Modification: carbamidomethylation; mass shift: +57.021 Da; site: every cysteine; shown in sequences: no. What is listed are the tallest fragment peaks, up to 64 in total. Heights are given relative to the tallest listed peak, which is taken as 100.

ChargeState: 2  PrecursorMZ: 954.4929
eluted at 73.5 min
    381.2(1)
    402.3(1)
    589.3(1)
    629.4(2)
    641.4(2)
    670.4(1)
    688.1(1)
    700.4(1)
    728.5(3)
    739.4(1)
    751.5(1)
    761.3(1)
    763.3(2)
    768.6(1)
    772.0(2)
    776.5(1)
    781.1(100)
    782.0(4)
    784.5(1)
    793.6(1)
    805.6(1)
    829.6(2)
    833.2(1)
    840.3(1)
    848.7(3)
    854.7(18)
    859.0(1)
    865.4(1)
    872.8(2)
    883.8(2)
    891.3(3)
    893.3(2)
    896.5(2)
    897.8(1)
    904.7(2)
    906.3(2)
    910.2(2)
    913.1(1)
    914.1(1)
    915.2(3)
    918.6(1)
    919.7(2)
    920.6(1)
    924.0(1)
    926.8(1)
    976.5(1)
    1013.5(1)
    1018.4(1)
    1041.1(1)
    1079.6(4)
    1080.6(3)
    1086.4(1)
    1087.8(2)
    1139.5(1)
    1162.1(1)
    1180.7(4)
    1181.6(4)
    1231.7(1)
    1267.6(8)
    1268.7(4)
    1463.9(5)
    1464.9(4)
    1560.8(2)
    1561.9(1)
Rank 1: AEFPPVSTFPFVEELAK
Chance of being right: 99%
Formula: C92H134N18O26
Theoretical neutral mass: 1906.9717 Da
Precursor mass error: -0.2 ppm
Share of listed intensity explained: 68%
Bonds covered: 6 of 16
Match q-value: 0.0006
Interpreted peaks:
- 781.1: y14++
- 854.7: y15++
- 1267.6: y11+
- 1463.9: y13+
- 1079.6: y9+
- 1464.9: y13+ iso1
- 1180.7: y10+
- 1268.7: y11+ iso1
- 1080.6: y9+ iso1
- 728.5: b7+
- 1560.8: y14+
- 829.6: b8+
- 910.2: y16-H2O++
- 772.0: y14-H2O++
- 1561.9: y14+ iso1

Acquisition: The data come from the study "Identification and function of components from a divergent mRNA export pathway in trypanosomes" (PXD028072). In terms of species, the sample is from Trypanosoma cruzi Dm28c. Recorded for this sample: strain: Dm28c; genotype: wild type. The protease used was trypsin. What were the spectra measured on? LTQ Orbitrap XL ETD. Fragment masses are of low resolution, good to about 0.5 m/z.